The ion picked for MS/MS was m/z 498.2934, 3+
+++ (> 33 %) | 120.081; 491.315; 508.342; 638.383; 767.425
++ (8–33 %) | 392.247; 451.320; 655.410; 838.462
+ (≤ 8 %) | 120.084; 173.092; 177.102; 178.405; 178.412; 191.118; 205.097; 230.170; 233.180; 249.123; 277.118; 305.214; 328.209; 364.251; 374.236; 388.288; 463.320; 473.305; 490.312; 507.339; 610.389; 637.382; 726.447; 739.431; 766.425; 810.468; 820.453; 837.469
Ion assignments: 451.320 y1+; 508.342 y2+; 655.410 y3+; 328.209 y3++; 726.447 y4+; 392.247 b1+; 491.315 b2+; 638.383 b3+; 767.425 b4+; 838.462 b5+; 473.305 b2-H2O+; 820.453 b5-H2O+; 364.251 a1+; 463.320 a2+; 610.389 a3+; 739.431 a4+; 810.468 a5+; 177.102 FG-CO internal; 205.097 FG internal; 249.123 FE-CO internal; 277.118 FE internal; 120.081 immonium F; 305.214 whole tag
What it could be:
  (tmtpro)-SVFEAFGK(tmtpro) - 0.99
Elemental formula: C58[13C]14H111N11[15N]4O18 | Calculated mass: 1491.8583 Da | Explained intensity: 93% | Backbone bonds with an ion: 7 of 7 | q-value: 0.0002 | Source protein: Poly(U)-binding-splicing factor PUF60 (PUF60, Q9UHX1) | Position in protein: 244-251 | Taxon: Homo sapiens | Neutral mass: 1491.858 Da | Order not fixed by the main ion series: none

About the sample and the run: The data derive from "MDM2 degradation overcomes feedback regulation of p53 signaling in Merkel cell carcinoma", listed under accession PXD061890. The material is from Homo sapiens. For digestion, trypsin was used. Acquired on Orbitrap Fusion Lumos with HCD.